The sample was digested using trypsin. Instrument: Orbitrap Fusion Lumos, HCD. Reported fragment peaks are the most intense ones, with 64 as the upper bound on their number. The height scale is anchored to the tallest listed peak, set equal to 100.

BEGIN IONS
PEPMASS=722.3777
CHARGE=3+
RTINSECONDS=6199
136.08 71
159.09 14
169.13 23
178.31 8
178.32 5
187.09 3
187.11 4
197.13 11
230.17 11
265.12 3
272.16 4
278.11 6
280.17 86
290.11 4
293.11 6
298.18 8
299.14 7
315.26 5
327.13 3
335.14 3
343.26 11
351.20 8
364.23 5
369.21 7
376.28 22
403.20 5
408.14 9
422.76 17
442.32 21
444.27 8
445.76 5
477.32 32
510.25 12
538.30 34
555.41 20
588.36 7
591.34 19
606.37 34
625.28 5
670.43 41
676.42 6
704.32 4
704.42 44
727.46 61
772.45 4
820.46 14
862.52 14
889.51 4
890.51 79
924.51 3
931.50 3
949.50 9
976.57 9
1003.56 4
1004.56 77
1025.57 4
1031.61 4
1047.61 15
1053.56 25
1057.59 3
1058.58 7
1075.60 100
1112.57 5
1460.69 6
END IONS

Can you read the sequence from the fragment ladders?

The neutral mass calculated from the precursor m/z 722.3777 and charge 3+ is 2164.111 Da.

y ladder, read from the C-terminal end, beginning with water plus a proton (19.018):
y1 376.28: +357.26 = K(+229.16)
y2 477.32: +101.04 = T
y3 606.37: +129.05 = E
y5 820.46: +214.09 = possibly D + V (order not shown)
y6 949.50: +129.04 = E
y7 1112.57: +163.07 = Y
Remainder from the last y ion to MH+: 1052.55 = an unresolved gap

b ions: N-terminus first, starting mass one proton (1.007):
b2 444.27: +443.26 = possibly D + V, after taking off the terminal +229.16 (order not shown)
b3 591.34: +147.07 = F
b4 704.42: +113.08 = L/I
b6 1053.56: +349.14 = possibly W + Y (order not shown)
b ion 1460.69: +407.13 = an unresolved gap

Across the two ladders, b 1460.69 to the complement of y 820.46: 115.02 = D
Across the two ladders, b 1460.69 to the complement of y 606.37: 99.07 = V

From these steps alone: (443.26 Da)FL(349.14 Da)YEDVETK(tmt). I and L are not distinguished.

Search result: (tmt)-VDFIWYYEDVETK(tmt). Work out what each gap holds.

Gap 443.26 -> (tmt)-VD (443.258)
Gap 349.14 -> WY (349.143)
Its calculated mass is 2164.113 Da, and the precursor gives 2164.111.

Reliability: 99%
Peak assignments:
y1: 376.28
y2: 477.32
y3: 606.37
y5: 820.46
y6: 949.50
y7: 1112.57
b2: 444.27
b3: 591.34
b4: 704.42
b6: 1053.56
b9: 1460.69
y3-18: 588.36
y6-18: 931.50
a4: 676.42
a6: 1025.57
int YED: 408.14
imm Y: 136.08
imm W: 159.09
tag ion: 230.17